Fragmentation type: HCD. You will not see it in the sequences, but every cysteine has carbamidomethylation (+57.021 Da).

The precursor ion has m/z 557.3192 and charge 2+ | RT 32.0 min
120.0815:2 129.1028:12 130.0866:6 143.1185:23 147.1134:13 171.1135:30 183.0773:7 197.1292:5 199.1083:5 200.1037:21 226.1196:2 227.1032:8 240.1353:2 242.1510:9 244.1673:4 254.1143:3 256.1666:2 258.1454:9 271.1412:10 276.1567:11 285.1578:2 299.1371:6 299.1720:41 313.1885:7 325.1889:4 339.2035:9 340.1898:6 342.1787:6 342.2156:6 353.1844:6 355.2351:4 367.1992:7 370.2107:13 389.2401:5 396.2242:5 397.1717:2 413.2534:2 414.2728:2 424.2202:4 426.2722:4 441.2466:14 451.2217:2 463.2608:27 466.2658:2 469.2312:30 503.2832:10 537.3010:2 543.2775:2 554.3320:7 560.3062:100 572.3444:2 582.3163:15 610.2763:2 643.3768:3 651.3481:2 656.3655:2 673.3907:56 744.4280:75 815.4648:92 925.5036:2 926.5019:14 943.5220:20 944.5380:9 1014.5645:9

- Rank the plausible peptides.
  VAQAALGNLEK 99%

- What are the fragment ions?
  560.3062,y5
815.4648,y8
744.4280,y7
673.3907,y6
299.1720,b3
171.1135,b2
463.2608,y9-H2O(2+)
143.1185,a2
200.1037,int AQ
943.5220,y9
926.5019,y9-NH3
441.2466,b5
370.2107,b4
147.1134,y1
129.1028,y1-H2O
276.1567,y2
503.2832,y4
271.1412,int AQA
242.1510,int ALG
258.1454,y2-H2O
1014.5645,y10
554.3320,b6
313.1885,int AALG
353.1844,b4-NH3
130.0866,y1-NH3
342.1787,int AQAA
342.2156,a4
389.2401,y3
424.2202,b5-NH3
256.1666,int AAL
537.3010,b6-NH3
413.2534,a5
543.2775,y5-NH3
656.3655,y6-NH3
285.1578,int LGN

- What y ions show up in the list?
  y1, y2, y3, y4, y5, y6, y7, y8, y9 and y10.

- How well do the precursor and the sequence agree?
  With a calculated m/z of 557.3168, the error comes to +4.4 ppm.

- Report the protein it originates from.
  FK506-binding protein-like (FKBPL, Q9UIM3), residues 294 to 304.